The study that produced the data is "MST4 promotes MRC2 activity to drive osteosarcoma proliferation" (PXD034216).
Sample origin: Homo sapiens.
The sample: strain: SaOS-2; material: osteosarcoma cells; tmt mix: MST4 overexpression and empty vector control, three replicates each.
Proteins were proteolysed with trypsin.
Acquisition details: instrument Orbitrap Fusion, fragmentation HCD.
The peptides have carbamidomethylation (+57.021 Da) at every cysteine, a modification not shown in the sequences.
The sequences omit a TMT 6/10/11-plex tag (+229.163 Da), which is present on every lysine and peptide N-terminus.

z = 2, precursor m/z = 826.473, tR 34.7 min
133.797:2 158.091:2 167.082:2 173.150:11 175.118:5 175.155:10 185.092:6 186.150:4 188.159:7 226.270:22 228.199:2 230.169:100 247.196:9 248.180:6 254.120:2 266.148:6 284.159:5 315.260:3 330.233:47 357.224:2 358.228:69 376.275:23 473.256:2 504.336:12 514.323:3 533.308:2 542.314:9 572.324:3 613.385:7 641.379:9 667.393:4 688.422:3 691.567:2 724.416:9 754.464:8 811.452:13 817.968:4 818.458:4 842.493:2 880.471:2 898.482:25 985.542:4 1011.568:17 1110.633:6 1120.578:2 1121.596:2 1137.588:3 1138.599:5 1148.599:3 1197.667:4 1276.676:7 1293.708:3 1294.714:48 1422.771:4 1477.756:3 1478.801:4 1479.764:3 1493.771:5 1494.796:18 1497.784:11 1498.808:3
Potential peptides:
* QPSVLSSGYQK, 99%
Matched intensity: 72%
Cleavages seen: 10 of 10
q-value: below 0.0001
From protein: Torsin-1A-interacting protein 1 (TOR1AIP1, Q5JTV8)
Protein positions: 275-285
Organism: Homo sapiens
Observed mass: 1650.931 Da
Annotation: {"230.169": "tag ion", "358.228": "b(1)", "1294.714": "y(10)", "330.233": "a(1)", "898.482": "y(6)", "376.275": "y(1)", "1011.568": "y(7)", "811.452": "y(5)", "504.336": "y(2)", "724.416": "y(4)", "542.314": "b(3)", "641.379": "b(4)", "754.464": "b(5)", "613.385": "a(4)", "1276.676": "b(10)", "1110.633": "y(8)", "266.148": "int. PSV-18", "185.092": "int. PS", "284.159": "int. PSV", "817.968": "precursor-17^2", "1197.667": "y(9)", "985.542": "b(8)", "667.393": "y(3)", "1148.599": "b(9)", "514.323": "a(3)", "167.082": "int. PS-18", "880.471": "y(6)-18"}